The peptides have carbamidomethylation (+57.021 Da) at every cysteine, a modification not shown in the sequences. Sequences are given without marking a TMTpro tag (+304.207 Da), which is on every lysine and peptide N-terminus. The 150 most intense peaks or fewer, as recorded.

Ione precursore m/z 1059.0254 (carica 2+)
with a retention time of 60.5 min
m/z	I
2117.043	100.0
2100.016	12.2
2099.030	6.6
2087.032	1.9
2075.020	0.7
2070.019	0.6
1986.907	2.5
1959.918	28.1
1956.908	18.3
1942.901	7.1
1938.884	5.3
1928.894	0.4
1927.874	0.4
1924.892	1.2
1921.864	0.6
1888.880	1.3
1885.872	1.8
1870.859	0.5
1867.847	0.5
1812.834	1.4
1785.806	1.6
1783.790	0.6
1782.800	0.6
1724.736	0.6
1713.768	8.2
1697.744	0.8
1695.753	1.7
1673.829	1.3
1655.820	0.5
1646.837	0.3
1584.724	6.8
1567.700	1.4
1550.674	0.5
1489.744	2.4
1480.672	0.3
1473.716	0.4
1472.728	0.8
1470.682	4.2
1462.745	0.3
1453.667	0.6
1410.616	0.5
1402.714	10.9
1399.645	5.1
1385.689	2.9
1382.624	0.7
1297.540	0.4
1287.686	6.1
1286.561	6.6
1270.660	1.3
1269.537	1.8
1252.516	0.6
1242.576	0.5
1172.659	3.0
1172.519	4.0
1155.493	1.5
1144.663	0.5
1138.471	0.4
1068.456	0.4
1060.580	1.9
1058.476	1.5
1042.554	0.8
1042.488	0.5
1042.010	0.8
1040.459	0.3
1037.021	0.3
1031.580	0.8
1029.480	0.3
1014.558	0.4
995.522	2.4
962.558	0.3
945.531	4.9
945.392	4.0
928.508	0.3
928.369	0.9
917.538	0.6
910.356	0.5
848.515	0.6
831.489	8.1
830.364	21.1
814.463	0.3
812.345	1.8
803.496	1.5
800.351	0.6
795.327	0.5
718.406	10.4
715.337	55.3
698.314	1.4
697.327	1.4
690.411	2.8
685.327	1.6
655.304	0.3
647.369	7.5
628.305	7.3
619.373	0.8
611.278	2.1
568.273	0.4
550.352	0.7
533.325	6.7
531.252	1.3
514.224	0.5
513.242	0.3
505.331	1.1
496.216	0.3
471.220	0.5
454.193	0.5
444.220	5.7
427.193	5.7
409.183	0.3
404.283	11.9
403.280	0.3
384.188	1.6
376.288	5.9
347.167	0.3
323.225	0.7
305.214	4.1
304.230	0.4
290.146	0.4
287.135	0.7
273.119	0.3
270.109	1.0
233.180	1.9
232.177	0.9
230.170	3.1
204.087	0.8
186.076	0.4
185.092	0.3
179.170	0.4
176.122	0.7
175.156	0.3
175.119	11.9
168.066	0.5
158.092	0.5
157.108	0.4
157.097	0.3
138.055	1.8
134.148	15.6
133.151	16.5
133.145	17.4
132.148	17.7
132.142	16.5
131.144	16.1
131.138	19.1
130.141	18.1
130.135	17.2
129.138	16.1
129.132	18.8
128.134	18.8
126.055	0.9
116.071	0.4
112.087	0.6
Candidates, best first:
1. VENALNNLDDSPSPGDR [99%]
Modifications: only the fixed ones; Chemical formula: C81[13C]7H142N24[15N]2O34; Theoretical neutral mass: 2116.0357 Da; Precursor mass error: +0.2 ppm; Explained intensity: 81%; Bonds covered: 15 of 16; From protein: Protein Shroom2 (Shroom2, Q7TP36); Protein positions: 1319-1335; Taxon: Rattus norvegicus; Neutral mass: 2116.036 Da
Annotated peaks:
112.087  imm. R-NH3
128.134  reporter
129.132  reporter
129.138  reporter
130.135  reporter
130.141  reporter
131.138  reporter
131.144  reporter
132.142  reporter
132.148  reporter
133.145  reporter
133.151  reporter
134.148  reporter
157.097  internal-SP-CO
157.108  y1-H2O
158.092  y1-NH3
175.119  y1
176.122  y1 M+1
185.092  internal-SP
270.109  internal-PGD
273.119  y2-NH3
290.146  y2
305.214  tag ion
347.167  y3
376.288  a1
404.283  b1
427.193  y4-NH3
444.220  y4
454.193  internal-PSPGD
505.331  a2
513.242  y5-H2O
514.224  y5-NH3
531.252  y5
533.325  b2
611.278  y6-NH3
619.373  a3
628.305  y6
647.369  b3
690.411  a4
697.327  y7-H2O
698.314  y7-NH3
715.337  y7
718.406  b4
803.496  a5
812.345  y8-H2O
814.463  b5-NH3
830.364  y8
831.489  b5
917.538  a6
928.369  y9-NH3
928.508  b6-NH3
945.392  y9
945.531  b6
1040.459  y10-H2O
1042.554  b7-NH3
1144.663  a8
1155.493  y11-NH3
1172.519  y11
1172.659  b8
1269.537  y12-NH3
1270.660  b9-NH3
1286.561  y12
1287.686  b9
1382.624  y13-NH3
1385.689  b10-NH3
1399.645  y13
1402.714  b10
1453.667  y14-NH3
1470.682  y14
1472.728  b11-NH3
1489.744  b11
1567.700  y15-NH3
1584.724  y15
1655.820  b13-H2O
1673.829  b13
1695.753  y16-H2O
1713.768  y16
2117.043  prec

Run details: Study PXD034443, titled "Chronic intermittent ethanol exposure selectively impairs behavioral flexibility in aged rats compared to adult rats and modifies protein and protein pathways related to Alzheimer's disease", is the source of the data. organism=Rattus norvegicus. Sample details: material: hippocampus; time: aged (70 weeks old at start); tmt mix: ethanol gavage and water gavage rats; fraction: 12. The protease used was trypsin. Tandem mass spectra were obtained on Q Exactive HF.